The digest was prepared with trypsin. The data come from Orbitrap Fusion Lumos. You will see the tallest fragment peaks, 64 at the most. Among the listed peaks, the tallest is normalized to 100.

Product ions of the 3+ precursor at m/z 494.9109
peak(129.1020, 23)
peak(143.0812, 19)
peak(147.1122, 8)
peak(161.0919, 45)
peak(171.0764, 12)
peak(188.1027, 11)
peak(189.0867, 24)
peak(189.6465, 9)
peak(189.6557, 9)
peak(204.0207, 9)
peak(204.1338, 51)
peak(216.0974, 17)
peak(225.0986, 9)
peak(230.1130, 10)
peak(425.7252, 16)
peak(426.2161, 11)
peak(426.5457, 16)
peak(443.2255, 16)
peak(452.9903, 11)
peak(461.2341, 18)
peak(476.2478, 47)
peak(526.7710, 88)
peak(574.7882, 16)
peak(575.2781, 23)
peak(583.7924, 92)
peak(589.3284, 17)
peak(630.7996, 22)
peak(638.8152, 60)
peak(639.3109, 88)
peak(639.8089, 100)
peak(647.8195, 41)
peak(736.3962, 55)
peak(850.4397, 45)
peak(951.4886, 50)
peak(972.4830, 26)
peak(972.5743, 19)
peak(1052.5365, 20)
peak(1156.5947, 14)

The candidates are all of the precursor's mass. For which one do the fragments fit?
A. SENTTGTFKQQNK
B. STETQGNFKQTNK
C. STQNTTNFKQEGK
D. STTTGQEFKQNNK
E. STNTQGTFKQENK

Best fit: C
Looking at matched b and y ions, we get 1 for A, 3 for B, 14 for C, 4 for D and 5 for E.

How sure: 99%
Ion assignments:
m/z 129.1020: y1-H2O
m/z 147.1122: y1
m/z 161.0919: a2
m/z 171.0764: b2-H2O
m/z 188.1027: internal-NT-CO
m/z 189.0867: b2
m/z 204.1338: y2
m/z 216.0974: internal-NT
m/z 230.1130: internal-TQ
m/z 425.7252: y7²⁺
m/z 443.2255: y4-H2O
m/z 461.2341: y4
m/z 476.2478: y8²⁺
m/z 526.7710: y9²⁺
m/z 574.7882: y10-H2O²⁺
m/z 575.2781: y10-NH3²⁺
m/z 583.7924: y10²⁺
m/z 589.3284: y5
m/z 638.8152: y11-H2O²⁺
m/z 639.3109: y11-NH3²⁺
m/z 639.8089: y11-NH3²⁺ isotope
m/z 647.8195: y11²⁺
m/z 736.3962: y6
m/z 850.4397: y7
m/z 951.4886: y8
m/z 1052.5365: y9